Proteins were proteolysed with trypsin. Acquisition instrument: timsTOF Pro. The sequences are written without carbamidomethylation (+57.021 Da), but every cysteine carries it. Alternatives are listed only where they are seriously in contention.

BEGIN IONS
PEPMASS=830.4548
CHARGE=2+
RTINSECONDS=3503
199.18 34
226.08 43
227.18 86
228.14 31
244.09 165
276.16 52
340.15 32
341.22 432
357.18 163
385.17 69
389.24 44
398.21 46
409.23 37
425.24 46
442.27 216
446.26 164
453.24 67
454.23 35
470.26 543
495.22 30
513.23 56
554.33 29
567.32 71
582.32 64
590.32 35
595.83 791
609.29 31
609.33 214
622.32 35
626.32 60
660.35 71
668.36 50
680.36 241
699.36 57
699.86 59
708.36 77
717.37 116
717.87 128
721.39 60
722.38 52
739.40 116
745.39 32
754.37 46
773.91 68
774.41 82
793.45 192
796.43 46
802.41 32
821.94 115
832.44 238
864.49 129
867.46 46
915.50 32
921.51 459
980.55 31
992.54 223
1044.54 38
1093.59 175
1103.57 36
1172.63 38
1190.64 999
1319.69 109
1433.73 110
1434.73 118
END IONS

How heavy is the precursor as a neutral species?
1658.895 Da, the result of (m/z minus 1.00728) times 2.

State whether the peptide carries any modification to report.
No, nothing to report.

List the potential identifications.
IINEPTAGALAYGLEK
Confidence: 0.99

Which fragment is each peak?
276.16 y2 +EK; 389.24 y3 +L; 446.26 y4 +G; 609.33 y5 +Y; 680.36 y6 +A; 793.45 y7 +L; 864.49 y8 +A; 921.51 y9 +G; 992.54 y10 +A; 1093.59 y11 +T; 1190.64 y12 +P; 595.83 y12^2; 1319.69 y13 +E; 660.35 y13^2; 1433.73 y14 +N; 717.37 y14^2; 773.91 y15^2 +I; 227.18 b2 +II; 341.22 b3 +N; 470.26 b4 +E; 567.32 b5 +P; 668.36 b6 +T; 739.40 b7 +A; 867.46 b9 +GA; 980.55 b10 +L; 1172.63 y12-H2O; 708.36 y14-H2O^2; 453.24 b4-NH3; 721.39 b7-H2O; 722.38 b7-NH3; 199.18 a2; 442.27 a4; 821.94 precursor-NH3^2; 226.08 int(NE-H2O); 228.14 int(IN); 244.09 int(NE); 357.18 int(INE); 398.21 int(PTAGA); 454.23 int(INEP); 717.87 y14^2 iso1; 774.41 y15^2 iso1; 1434.73 y14 iso1